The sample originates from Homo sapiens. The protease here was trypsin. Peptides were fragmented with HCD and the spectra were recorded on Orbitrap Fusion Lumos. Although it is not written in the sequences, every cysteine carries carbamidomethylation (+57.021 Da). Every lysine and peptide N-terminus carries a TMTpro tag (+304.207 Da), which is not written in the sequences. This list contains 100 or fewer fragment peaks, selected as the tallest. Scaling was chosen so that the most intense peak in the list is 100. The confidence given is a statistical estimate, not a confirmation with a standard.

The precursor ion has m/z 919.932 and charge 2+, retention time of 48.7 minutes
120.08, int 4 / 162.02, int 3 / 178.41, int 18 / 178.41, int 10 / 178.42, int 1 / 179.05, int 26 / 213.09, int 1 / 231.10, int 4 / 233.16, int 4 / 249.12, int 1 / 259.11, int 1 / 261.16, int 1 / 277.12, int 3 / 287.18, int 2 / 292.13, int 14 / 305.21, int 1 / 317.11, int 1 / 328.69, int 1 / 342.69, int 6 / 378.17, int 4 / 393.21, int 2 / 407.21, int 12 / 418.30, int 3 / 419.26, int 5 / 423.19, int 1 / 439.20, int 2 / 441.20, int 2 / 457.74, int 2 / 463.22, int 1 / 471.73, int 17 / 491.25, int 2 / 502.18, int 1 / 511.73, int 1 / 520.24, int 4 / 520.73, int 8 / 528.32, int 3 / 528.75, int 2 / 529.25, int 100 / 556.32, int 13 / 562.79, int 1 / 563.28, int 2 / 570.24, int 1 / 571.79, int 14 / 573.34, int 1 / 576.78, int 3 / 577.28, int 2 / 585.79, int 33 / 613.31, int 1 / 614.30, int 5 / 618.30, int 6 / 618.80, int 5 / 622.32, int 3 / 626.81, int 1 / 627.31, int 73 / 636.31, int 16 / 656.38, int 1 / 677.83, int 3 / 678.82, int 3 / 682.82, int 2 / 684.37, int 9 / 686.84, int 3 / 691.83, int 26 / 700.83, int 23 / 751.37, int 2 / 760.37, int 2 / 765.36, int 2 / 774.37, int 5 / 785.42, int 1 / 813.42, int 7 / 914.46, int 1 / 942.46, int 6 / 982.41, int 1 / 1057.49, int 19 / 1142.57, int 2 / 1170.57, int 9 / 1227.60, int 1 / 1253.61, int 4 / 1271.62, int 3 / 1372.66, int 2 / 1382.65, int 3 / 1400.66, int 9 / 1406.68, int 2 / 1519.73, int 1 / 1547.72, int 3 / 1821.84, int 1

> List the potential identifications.
NHQEEDLTEFLC - 0.99

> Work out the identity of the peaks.
120.08 -> immonium F; 179.05 -> y_1; 213.09 -> int(TE-H2O); 231.10 -> int(TE); 233.16 -> int(FL-CO); 249.12 -> int(EF-CO); 259.11 -> int(EF-H2O); 261.16 -> int(FL); 277.12 -> int(EF); 292.13 -> y_2; 305.21 -> whole tag; 378.17 -> int(TEF); 419.26 -> b_1; 439.20 -> y_3; 491.25 -> int(LTEF); 502.18 -> int(QEED); 520.24 -> b_6-H2O++; 520.73 -> b_6-NH3++; 528.32 -> a_2; 529.25 -> b_6++; 556.32 -> b_2; 576.78 -> b_7-H2O++; 577.28 -> b_7-NH3++; 585.79 -> b_7++; 627.31 -> b_8-H2O++; 636.31 -> b_8++; 656.38 -> a_3; 684.37 -> b_3; 691.83 -> b_9-H2O++; 700.83 -> b_9++; 765.36 -> b_10-H2O++; 774.37 -> b_10++; 785.42 -> a_4; 813.42 -> b_4; 914.46 -> a_5; 942.46 -> b_5; 1057.49 -> b_6; 1142.57 -> a_7; 1170.57 -> b_7; 1253.61 -> b_8-H2O; 1271.62 -> b_8; 1372.66 -> a_9; 1382.65 -> b_9-H2O; 1400.66 -> b_9; 1519.73 -> a_10; 1547.72 -> b_10

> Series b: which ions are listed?
b1, b2, b3, b4, b5, b6, b7, b8, b9 and b10.

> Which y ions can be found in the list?
y1, y2 and y3.

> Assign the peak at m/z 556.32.
Ion b_2 is the peak at m/z 556.32: the first 2 residues (NH), charge 1+.

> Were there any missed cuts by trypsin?
No site was missed.